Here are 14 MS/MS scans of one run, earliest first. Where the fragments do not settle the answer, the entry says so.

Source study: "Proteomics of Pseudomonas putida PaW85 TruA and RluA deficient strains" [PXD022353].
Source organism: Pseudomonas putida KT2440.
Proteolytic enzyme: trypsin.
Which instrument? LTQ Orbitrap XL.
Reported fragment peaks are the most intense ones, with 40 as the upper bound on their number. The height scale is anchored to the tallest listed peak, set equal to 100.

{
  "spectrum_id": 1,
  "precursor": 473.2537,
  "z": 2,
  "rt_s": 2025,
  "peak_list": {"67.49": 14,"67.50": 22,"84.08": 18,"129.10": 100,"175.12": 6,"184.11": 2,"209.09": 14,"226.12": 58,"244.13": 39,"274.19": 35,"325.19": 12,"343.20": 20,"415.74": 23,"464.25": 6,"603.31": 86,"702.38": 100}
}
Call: DKVEAEVR
Estimated confidence: 0.70
Close rivals: DKVAEVER (prob. 0.20)
More than one peptide fits the precursor and some of the fragments.
Identified fragments for the leading candidate:
- 702.38: y_6
- 603.31: y_5
- 226.12: b_2-H2O
- 244.13: b_2
- 274.19: y_2
- 415.74: y_7²⁺
- 343.20: b_3
- 84.08: imm. K-NH3
- 325.19: b_3-H2O
- 464.25: parent-H2O²⁺
- 175.12: y_1

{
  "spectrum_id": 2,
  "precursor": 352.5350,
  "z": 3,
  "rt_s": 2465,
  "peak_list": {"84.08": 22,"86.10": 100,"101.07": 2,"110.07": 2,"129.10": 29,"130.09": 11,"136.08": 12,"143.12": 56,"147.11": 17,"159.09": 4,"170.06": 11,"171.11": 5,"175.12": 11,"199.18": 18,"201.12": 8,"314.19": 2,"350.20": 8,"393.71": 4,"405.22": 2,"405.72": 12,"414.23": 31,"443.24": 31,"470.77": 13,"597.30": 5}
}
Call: unknown

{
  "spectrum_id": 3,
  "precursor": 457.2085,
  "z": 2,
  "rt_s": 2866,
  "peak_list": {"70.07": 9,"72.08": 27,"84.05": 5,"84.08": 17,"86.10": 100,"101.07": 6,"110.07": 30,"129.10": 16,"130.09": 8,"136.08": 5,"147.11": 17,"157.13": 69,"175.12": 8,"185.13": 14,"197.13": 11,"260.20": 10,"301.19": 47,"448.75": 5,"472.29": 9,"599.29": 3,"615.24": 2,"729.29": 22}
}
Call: no confident match

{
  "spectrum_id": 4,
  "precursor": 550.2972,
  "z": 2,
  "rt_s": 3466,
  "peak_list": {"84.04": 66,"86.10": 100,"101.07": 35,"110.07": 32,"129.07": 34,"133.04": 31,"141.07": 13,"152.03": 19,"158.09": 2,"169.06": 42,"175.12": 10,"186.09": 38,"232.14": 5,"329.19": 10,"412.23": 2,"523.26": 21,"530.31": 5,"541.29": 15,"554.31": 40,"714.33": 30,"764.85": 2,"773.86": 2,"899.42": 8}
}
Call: unassigned

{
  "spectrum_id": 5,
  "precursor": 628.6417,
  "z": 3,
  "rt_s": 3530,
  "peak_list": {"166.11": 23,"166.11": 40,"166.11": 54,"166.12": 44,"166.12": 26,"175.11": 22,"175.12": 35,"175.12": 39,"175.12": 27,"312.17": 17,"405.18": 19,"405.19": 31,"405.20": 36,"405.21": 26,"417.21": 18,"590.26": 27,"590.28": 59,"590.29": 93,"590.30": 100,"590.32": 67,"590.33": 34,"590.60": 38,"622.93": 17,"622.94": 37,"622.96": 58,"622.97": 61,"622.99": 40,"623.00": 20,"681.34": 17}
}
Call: DGGHRPNVIEGEYERR
Estimated confidence: 0.90
Identified fragments:
- 590.30: y_15³⁺
- 622.97: parent-NH3³⁺
- 166.11: y_2²⁺
- 175.12: y_1
- 405.20: y_6²⁺
- 417.21: b_8²⁺
- 312.17: y_4²⁺

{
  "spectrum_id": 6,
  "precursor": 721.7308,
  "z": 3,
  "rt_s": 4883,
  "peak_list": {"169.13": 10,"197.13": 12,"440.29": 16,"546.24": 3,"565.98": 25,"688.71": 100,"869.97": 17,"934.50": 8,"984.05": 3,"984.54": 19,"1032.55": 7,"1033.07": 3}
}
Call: VPVEHFIKTEGKEQTPPVK
Estimated confidence: 0.90
Identified fragments:
- 688.71: y_18³⁺
- 869.97: y_15²⁺
- 440.29: y_4
- 197.13: b_2
- 169.13: a_2
- 934.50: y_16²⁺
- 1032.55: y_18²⁺
- 984.05: y_17²⁺

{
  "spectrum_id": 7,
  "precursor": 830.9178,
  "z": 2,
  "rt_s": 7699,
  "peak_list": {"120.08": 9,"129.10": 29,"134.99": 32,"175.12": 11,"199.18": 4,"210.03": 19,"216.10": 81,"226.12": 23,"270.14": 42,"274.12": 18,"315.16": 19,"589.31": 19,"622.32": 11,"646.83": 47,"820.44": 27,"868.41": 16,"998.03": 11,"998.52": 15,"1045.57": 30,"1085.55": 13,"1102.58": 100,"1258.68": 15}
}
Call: LC[Carbamidomethyl]EGVGPVNISVSSSR
Estimated confidence: 0.90
Identified fragments:
- 1102.58: y_11
- 1045.57: y_10
- 315.16: NIS internal
- 274.12: b_2
- 1258.68: y_13
- 1085.55: y_11-NH3
- 622.32: y_6
- 175.12: y_1

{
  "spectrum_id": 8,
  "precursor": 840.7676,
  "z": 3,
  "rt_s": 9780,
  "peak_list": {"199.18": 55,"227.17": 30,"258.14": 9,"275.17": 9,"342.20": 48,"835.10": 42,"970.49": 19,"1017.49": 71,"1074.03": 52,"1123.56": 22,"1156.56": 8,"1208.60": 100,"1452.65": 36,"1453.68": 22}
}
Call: NRDAITGLEGEGAQGAHDLGALVQK
Estimated confidence: 0.60
Identified fragments:
- 1017.49: b_21²⁺
- 1074.03: b_22²⁺
- 835.10: parent-NH3³⁺
- 1123.56: b_23²⁺
- 970.49: b_9
- 258.14: y_2-NH3
- 275.17: y_2
- 1156.56: b_11

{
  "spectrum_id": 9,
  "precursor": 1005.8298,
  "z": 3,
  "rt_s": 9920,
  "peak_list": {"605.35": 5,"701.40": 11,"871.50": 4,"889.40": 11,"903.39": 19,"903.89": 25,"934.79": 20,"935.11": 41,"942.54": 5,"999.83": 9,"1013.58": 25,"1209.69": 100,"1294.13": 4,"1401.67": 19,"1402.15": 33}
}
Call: DLEASIEHYLETYNQNPKPFRWHK
Estimated confidence: 0.60
Close rivals: VISEGGDFNHGFTYSGHPVAAAVGLENLR with an M+1 precursor (prob. 0.15)
More than one peptide fits the precursor and some of the fragments.
Identified fragments for the leading candidate:
- 1401.67: b_12
- 999.83: parent-H2O³⁺
- 605.35: y_9²⁺
- 1294.13: y_20²⁺

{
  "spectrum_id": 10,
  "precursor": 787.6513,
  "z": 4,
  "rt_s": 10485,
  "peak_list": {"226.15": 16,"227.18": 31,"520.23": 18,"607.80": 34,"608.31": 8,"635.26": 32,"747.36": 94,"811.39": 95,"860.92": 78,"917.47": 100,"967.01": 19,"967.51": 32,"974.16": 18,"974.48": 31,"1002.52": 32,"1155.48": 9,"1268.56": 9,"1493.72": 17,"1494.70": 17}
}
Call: ILDSKDQNTQAVLVGAPKLEDYLDEESR with an M+1 precursor
Estimated confidence: 0.90
Identified fragments:
- 917.47: y_16²⁺
- 811.39: y_14²⁺
- 747.36: y_12²⁺
- 860.92: y_15²⁺
- 607.80: b_11²⁺
- 1002.52: y_18²⁺
- 635.26: y_5
- 967.51: y_17²⁺ iso1
- 227.18: b_2
- 967.01: y_17²⁺
- 974.16: y_26³⁺
- 520.23: y_4
- 1493.72: y_12
- 226.15: PK internal
- 1155.48: y_9
- 1268.56: y_10

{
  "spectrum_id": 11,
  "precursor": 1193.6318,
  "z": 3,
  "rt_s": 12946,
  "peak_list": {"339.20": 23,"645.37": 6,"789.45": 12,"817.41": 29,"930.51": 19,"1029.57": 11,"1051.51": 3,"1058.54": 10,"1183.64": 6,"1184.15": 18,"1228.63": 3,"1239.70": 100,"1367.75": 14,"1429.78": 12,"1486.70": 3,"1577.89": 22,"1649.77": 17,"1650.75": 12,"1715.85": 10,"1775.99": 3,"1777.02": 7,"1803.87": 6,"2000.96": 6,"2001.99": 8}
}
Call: QFREGAQQLGLQLMDSPTPIQPIVIGDSAQALR with an M+1 precursor
Estimated confidence: 0.90
Identified fragments:
- 1239.70: y_12
- 817.41: y_8
- 339.20: PIQ internal
- 1577.89: y_15
- 930.51: y_9
- 1367.75: y_13
- 789.45: y_15²⁺
- 1029.57: y_10
- 1715.85: b_15
- 1058.54: b_9
- 2000.96: b_18
- 645.37: y_6
- 1775.99: y_17
- 1228.63: b_11

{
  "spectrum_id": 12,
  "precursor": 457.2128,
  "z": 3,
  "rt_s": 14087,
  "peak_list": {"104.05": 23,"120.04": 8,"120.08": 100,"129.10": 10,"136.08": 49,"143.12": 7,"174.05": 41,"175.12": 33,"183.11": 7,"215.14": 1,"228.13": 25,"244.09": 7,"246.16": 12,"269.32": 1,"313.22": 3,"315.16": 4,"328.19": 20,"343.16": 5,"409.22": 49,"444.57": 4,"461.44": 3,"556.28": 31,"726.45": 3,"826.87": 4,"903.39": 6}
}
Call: no peptide assigned

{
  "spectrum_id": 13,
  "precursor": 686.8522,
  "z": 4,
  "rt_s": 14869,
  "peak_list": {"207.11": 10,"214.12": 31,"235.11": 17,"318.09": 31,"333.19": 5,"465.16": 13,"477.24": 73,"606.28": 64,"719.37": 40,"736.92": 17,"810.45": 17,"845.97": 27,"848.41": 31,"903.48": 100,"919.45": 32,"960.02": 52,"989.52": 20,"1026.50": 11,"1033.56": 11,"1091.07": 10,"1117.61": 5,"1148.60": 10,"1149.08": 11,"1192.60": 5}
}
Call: no confident match

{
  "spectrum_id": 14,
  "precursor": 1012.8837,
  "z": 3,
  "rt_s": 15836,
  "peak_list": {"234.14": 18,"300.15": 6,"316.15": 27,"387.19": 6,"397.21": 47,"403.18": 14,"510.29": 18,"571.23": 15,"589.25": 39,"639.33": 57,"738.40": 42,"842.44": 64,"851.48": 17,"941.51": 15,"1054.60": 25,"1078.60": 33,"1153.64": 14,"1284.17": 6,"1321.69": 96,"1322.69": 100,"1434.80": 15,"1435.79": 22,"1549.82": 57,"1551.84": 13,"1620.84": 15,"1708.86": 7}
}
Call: not identified
Part of the spectrum fits: SDLSADINENLIVELYSK, charge 2, m/z 1012.02; its peaks: y_2 234.14, b_3 316.15, y_3 397.21, b_4 403.18, y_4 510.29, b_6 589.25, y_5 639.33, y_11 1321.69, y_13 1549.82, y_14 1620.84